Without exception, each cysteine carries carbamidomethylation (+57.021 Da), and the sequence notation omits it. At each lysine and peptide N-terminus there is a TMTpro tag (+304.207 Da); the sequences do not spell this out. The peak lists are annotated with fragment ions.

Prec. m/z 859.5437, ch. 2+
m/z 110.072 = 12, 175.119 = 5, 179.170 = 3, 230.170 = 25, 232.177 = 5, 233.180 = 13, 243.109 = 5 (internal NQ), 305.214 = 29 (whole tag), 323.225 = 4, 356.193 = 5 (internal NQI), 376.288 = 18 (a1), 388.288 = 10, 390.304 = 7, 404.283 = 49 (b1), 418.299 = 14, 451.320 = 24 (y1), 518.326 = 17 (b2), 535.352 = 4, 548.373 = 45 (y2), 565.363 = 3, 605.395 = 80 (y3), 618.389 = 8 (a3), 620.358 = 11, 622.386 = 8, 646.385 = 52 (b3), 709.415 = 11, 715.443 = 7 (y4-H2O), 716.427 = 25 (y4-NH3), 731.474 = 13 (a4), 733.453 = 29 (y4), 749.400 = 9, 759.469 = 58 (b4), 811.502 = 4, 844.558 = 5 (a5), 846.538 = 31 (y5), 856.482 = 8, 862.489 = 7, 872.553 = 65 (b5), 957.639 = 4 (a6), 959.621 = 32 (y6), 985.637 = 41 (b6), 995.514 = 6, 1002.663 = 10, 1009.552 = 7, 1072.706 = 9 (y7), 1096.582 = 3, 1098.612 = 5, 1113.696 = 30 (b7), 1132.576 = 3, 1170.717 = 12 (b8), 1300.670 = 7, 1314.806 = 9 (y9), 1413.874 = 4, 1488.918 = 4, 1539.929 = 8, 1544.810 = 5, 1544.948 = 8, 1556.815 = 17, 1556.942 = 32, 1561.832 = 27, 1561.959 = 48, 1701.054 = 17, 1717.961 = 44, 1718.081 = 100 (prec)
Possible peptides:
- VNQILLQGPK 99%
Elemental formula: C66[13C]14H138N16[15N]4O20
Calculated mass: 1717.0747 Da
Precursor mass error: -1.1 ppm
Intensity explained: 66%
Cleavages seen: 9 of 9
Precursor neutral mass: 1717.073 Da

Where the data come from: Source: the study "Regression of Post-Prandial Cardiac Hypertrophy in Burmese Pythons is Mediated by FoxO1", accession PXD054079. Source organism: Python bivittatus. Recorded for this sample: material: heart ventricle tissue; mixed: pooled feeding timepoints (TMT multiplex). Enzymatic digestion was performed using trypsin. Instrument = Q Exactive HF-X. Fragment m/z values are singly charged equivalents where a charge could be assigned, and as recorded otherwise.